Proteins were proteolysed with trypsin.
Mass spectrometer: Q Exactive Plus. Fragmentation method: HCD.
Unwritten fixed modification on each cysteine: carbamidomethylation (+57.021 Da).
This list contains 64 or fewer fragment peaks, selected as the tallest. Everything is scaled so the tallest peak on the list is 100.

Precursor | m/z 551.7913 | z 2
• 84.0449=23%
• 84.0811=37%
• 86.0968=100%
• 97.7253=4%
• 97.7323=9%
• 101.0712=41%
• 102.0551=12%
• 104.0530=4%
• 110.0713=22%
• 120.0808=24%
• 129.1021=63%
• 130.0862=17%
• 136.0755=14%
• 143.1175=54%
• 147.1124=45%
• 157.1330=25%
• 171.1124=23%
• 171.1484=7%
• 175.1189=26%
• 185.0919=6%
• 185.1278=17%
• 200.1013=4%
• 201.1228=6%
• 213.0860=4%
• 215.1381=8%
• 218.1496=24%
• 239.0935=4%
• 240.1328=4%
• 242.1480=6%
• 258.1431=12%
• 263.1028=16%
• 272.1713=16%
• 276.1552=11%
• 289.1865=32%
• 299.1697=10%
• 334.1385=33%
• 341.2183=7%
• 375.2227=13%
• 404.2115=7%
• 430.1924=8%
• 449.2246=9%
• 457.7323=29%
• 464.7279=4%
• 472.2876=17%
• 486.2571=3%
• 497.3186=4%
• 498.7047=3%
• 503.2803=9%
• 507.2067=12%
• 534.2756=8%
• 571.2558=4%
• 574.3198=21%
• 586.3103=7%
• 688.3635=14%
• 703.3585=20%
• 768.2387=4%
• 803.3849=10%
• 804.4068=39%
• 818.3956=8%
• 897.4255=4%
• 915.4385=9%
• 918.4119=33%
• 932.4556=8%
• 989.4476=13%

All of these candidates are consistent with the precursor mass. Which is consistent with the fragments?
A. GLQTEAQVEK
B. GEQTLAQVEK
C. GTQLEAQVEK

GLQTEAQVEK (A).

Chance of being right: 0.99
Annotation: Imm-E-18 = 84.0449 | Imm-K-17 = 84.0811 | Imm-L/I = 86.0968 | Imm-Q = 101.0712 | Imm-E = 102.0551 | y(1)-18 = 129.1021 | y(1)-17 = 130.0862 | a(2) = 143.1175 | y(1) = 147.1124 | b(2) = 171.1124 | y(2)-18 = 258.1431 | y(2) = 276.1552 | b(3) = 299.1697 | y(3) = 375.2227 | internal QTEA = 430.1924 | y(8)-18^2 = 457.7323 | y(4)-17 = 486.2571 | y(4) = 503.2803 | y(5) = 574.3198 | y(6) = 703.3585 | y(7) = 804.4068 | y(8)-17 = 915.4385